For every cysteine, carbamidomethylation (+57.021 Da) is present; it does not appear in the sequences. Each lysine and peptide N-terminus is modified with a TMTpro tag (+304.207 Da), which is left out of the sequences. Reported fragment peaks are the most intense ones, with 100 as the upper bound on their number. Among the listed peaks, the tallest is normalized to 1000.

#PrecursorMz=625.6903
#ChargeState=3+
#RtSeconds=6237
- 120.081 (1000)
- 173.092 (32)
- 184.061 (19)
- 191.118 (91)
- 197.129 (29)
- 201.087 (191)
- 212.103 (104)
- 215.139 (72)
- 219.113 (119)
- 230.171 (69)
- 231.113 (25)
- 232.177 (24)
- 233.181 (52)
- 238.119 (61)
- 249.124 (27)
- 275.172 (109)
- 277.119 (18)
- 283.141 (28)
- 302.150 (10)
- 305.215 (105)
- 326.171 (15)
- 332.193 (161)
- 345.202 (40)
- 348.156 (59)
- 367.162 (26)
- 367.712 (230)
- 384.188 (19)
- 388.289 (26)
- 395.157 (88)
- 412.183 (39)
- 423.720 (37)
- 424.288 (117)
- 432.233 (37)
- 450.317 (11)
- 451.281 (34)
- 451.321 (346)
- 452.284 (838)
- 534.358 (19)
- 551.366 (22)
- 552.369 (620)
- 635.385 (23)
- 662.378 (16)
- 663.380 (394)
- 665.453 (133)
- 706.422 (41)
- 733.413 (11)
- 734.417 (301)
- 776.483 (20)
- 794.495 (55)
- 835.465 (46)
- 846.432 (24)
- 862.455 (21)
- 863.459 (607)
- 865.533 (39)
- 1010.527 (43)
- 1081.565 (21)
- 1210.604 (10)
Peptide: FPNAEFAEITK
Confidence: 99%
Precursor error: +3.0 ppm | Cleavages seen: 9 of 10 | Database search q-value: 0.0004 | Protein: Albumin (Alb, P02770) | Position in protein: 247-257 | Precursor neutral mass: 1874.049 Da | Order not shown by the fragments: P2-N3
Peak annotations: 120.08 imm F, 452.28 b1, 552.37 y2, 863.46 b5, 663.38 b3, 451.32 y1, 734.42 b4, 201.09 internal AE, 665.45 y3, 219.11 internal FA, 424.29 a1, 305.22 tag ion, 212.10 internal PN, 191.12 internal FA-CO, 215.14 internal IT, 348.16 internal AEF, 794.50 y4, 835.47 a5, 1010.53 b6, 706.42 a4, 412.18 internal PNAE, 865.53 y5, 173.09 internal AE-CO, 197.13 internal IT-H2O, 283.14 internal PNA, 249.12 internal EF-CO, 846.43 b5-NH3, 635.39 a3, 1081.57 b7, 776.48 y4-H2O, 534.36 y2-H2O, 277.12 internal EF, 1210.60 b8

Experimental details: This sample is of Rattus norvegicus origin. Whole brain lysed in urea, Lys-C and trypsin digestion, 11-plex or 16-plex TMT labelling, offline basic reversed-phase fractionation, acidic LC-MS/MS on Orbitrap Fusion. Experimental condition: material: whole brain. Enzyme used for proteolysis: trypsin. MS2 spectra: HCD, acquired on Orbitrap Fusion.